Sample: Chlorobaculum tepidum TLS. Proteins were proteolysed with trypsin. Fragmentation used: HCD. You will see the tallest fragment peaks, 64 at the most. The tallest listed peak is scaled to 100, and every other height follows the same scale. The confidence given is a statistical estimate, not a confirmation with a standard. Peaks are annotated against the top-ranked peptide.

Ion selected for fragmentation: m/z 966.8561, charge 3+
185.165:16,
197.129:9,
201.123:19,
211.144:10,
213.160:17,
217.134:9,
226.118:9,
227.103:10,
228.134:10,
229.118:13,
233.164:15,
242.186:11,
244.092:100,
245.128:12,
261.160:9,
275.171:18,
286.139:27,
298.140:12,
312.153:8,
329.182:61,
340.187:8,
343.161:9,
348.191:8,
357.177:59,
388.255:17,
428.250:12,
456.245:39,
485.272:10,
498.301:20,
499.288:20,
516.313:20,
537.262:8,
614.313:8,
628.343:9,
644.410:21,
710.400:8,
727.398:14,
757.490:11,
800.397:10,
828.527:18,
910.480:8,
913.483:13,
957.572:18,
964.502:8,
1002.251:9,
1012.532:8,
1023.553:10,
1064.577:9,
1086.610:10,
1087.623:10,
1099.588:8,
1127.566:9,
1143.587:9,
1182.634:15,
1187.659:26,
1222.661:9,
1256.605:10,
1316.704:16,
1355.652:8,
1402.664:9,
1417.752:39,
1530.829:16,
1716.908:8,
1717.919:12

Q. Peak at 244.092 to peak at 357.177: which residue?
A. The separation is 113.085, consistent with leucine or isoleucine (L/I) at residue mass 113.084.

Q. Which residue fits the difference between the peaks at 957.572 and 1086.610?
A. The match is glutamate (E): gap 129.038, residue mass 129.043.

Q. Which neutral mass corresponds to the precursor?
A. 2897.546 Da = 3 × (m/z − 1.00728).

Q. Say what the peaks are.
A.
275.171: y3 +GAK
388.255: y4 +L
516.313: y5 +Q
644.410: y6 +K
757.490: y7 +L
828.527: y8 +A
957.572: y9 +E
1086.610: y10 +E
1187.659: y11 +T
1316.704: y12 +E
1417.752: y13 +T
1530.829: y14 +L
1716.908: y15 +W
244.092: b3 +GAD
357.177: b4 +L
456.245: b5 +V
1182.634: b12
201.123: y2-NH3
499.288: y5-NH3
329.182: a4
428.250: a5
185.165: int. LV-CO
213.160: int. LV
229.118: int. DL
242.186: int. IK
286.139: int. IGD
1717.919: y15+i

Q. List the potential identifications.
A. GADLVIGDIKAEWLTETEEALKQLGAK
Probability: 99%
Close rivals: nothing close